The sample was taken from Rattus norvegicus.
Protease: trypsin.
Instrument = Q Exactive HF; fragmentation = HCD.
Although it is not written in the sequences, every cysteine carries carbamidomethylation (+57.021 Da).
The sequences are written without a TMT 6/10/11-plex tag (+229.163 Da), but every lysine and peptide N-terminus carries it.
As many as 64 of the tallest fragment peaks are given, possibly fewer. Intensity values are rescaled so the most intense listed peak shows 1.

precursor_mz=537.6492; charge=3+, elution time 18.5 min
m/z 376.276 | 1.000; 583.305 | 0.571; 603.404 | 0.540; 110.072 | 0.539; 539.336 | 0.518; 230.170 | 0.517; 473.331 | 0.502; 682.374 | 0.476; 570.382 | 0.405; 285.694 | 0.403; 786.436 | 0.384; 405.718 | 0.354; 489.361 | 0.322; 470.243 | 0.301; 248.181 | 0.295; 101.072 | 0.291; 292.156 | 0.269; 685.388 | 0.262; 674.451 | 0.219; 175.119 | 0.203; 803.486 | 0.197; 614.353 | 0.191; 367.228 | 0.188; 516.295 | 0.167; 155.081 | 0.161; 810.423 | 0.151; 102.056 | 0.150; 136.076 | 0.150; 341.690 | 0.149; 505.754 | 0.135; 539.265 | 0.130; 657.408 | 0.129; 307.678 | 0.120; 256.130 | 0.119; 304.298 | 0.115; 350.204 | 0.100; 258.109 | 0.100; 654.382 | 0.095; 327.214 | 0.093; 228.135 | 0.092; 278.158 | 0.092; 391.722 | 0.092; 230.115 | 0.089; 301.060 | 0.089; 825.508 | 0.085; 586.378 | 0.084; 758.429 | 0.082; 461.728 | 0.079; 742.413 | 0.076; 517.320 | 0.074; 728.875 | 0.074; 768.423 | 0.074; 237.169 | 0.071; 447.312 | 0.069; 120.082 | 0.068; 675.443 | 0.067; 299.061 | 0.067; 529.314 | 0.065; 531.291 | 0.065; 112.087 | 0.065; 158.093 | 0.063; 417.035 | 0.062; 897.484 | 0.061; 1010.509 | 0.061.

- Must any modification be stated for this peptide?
  Nope.

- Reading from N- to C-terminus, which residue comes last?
  Residue: lysine (K).

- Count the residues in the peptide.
  Peptide length = 12 residues.

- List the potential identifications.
  1. AQQGATPGTPPK: 99%

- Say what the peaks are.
  101.072: Imm-Q
230.115: GAT internal
230.170: intact tag
237.169: y2++
256.130: TPG internal
285.694: y3++
327.214: y4-H2O++
376.276: y1
473.331: y2
570.382: y3
614.353: b4
685.388: b5
768.423: b6-H2O
786.436: b6
825.508: y6

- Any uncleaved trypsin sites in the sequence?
  The peptide contains none.

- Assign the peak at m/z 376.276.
  At m/z 376.276: y1, corresponding to the last residue (K), charge 1+.